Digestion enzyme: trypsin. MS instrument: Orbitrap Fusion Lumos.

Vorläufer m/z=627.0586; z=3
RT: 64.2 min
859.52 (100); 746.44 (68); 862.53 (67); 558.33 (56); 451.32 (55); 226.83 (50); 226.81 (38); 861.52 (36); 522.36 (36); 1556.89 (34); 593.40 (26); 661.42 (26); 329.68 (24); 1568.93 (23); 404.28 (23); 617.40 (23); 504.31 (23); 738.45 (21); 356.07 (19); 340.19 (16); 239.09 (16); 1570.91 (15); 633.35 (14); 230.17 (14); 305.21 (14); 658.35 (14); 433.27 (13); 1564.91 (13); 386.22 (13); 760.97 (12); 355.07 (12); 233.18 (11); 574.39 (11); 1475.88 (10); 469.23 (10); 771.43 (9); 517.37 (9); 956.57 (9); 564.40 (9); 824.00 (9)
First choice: (tmtpro)-VLGLSK(tmtpro)DQALAR (prob. 0.90)
Modified residues: a TMTpro tag on the N-terminus and a TMTpro tag on K6 | Molecular formula: C71[13C]14H149N19[15N]4O23 | Precursor mass error: -0.4 ppm | Matched intensity: 18% | Bond coverage: 5 of 11 | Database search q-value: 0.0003 | Neutral mass: 1878.154 Da
Peak identities:
m/z 305.21: intact tag
m/z 404.28: b1
m/z 517.37: b2
m/z 558.33: y5
m/z 574.39: b3
m/z 661.42: b7++
m/z 738.45: y11++
m/z 760.97: b9++
m/z 1475.88: y11